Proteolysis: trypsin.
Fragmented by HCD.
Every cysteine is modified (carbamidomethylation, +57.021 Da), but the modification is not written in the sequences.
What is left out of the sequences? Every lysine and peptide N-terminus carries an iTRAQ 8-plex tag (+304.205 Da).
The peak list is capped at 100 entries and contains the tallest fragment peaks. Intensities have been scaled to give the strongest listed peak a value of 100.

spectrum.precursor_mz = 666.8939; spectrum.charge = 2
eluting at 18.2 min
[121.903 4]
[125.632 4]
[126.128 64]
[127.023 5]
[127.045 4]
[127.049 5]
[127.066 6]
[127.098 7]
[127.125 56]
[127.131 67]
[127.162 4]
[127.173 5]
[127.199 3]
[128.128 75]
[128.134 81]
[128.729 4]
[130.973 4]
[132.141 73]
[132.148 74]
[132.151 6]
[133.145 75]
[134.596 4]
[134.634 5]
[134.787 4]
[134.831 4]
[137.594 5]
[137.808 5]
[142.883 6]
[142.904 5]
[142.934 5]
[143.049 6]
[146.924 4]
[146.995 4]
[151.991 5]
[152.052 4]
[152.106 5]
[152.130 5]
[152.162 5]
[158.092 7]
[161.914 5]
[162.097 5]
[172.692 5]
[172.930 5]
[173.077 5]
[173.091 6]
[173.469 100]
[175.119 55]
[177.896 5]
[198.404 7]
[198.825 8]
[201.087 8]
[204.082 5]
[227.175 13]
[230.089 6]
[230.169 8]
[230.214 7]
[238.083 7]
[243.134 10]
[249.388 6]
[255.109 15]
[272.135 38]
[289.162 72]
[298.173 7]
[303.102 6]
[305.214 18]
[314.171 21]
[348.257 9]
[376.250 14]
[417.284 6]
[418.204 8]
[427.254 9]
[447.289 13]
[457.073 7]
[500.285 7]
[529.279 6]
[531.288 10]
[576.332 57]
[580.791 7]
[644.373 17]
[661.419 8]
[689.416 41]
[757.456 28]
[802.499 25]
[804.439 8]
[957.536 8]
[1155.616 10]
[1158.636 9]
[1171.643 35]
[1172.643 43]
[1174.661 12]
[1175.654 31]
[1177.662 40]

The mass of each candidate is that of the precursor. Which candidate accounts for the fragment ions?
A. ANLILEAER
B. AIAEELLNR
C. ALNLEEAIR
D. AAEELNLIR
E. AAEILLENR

E

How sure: high
Peak annotations: 158.092 is y1-NH3, 175.119 is y1, 272.135 is y2-NH3, 289.162 is y2, 305.214 is tag ion, 314.171 is internal-AEI, 348.257 is a1, 376.250 is b1, 418.204 is y3, 427.254 is internal-AEIL, 447.289 is b2, 531.288 is y4, 576.332 is b3, 644.373 is y5, 661.419 is a4, 689.416 is b4, 757.456 is y6, 802.499 is b5, 957.536 is y8